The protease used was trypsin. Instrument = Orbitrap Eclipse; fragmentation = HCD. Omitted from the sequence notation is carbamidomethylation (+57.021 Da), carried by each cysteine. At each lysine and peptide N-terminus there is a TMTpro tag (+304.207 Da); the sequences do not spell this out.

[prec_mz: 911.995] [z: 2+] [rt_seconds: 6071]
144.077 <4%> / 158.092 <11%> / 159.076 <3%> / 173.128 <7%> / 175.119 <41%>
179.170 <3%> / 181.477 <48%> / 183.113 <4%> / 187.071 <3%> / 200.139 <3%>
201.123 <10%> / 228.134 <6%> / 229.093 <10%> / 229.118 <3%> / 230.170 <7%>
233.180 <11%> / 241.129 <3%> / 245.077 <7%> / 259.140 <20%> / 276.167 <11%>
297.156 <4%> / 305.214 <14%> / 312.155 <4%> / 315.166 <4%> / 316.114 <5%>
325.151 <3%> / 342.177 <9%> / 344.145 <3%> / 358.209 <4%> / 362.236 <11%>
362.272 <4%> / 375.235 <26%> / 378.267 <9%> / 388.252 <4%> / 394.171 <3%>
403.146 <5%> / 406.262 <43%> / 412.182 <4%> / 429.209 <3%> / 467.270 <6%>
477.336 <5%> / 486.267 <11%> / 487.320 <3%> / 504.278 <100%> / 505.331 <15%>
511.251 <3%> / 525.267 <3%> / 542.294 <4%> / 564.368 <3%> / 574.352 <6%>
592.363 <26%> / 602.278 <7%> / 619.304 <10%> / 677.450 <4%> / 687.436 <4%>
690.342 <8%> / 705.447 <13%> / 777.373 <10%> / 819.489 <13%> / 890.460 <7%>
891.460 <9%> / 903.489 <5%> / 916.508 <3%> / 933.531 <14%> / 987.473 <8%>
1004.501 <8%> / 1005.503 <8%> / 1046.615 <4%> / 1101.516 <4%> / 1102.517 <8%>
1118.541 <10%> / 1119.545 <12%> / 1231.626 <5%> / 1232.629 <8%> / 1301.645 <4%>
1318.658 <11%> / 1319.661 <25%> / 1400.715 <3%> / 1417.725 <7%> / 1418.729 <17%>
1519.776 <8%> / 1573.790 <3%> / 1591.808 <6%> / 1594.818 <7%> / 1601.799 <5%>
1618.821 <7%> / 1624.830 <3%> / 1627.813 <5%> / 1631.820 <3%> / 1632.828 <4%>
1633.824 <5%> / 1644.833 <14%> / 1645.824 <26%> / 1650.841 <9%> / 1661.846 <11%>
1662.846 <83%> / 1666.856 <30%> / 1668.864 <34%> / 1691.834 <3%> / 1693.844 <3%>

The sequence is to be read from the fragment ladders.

Precursor m/z = 911.995, charge = 2+, neutral mass = 1821.975 Da.

From a start of water plus a proton (19.018), the y ions read from the C-terminal end:
y1 175.119: +156.101 = R
y2 276.167: +101.048 = T
y3 375.235: +99.068 = V
y4 504.278: +129.043 = E
y5 619.304: +115.026 = D
y6 690.342: +71.038 = A
y7 777.373: +87.031 = S
y8 890.460: +113.087 = L/I
y9 1004.501: +114.041 = N
y10 1118.541: +114.040 = N
y11 1231.626: +113.085 = L/I
y12 1318.658: +87.032 = S
y13 1417.725: +99.067 = V
Spacing between the final y ion and MH+: 405.26 = T with the terminal +304.21

b ladder, starting at 1.007 for a proton, read from the N-terminus:
b1 406.262: +405.255 = T with the terminal +304.21
b2 505.331: +99.069 = V
b3 592.363: +87.032 = S
b4 705.447: +113.084 = L/I
b5 819.489: +114.042 = N
b6 933.531: +114.042 = N
b7 1046.615: +113.084 = L/I

Sequence matched: TVSLNNLSADEVTR (theoretical mass 1821.976 Da). Caveat: nothing in these steps tells L from I.

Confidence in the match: 0.99
Annotation:
158.092  y1-NH3+
159.076  int SA
173.128  int SL-CO
175.119  y1+
183.113  int SL-H2O
187.071  int AD
200.139  int LN-CO
201.123  int SL
228.134  int LN
229.093  int NN
229.118  int EV
245.077  int DE
259.140  y2-NH3+
276.167  y2+
297.156  int SLN-H2O
305.214  cleaved tag
315.166  int SLN
316.114  int ADE
342.177  int LNN
344.145  int DEV
358.209  y3-NH3+
375.235  y3+
378.267  a1+
403.146  int SADE
406.262  b1+
429.209  int SLNN
477.336  a2+
486.267  y4-H2O+
487.320  b2-H2O+
504.278  y4+
505.331  b2+
564.368  a3+
574.352  b3-H2O+
592.363  b3+
602.278  y5-NH3+
619.304  y5+
677.450  a4+
687.436  b4-H2O+
690.342  y6+
705.447  b4+
777.373  y7+
819.489  b5+
890.460  y8+
903.489  parent-NH3++
916.508  b6-NH3+
933.531  b6+
987.473  y9-NH3+
1004.501  y9+
1005.503  y9+ iso1
1046.615  b7+
1101.516  y10-NH3+
1118.541  y10+
1119.545  y10+ iso1
1231.626  y11+
1318.658  y12+
1417.725  y13+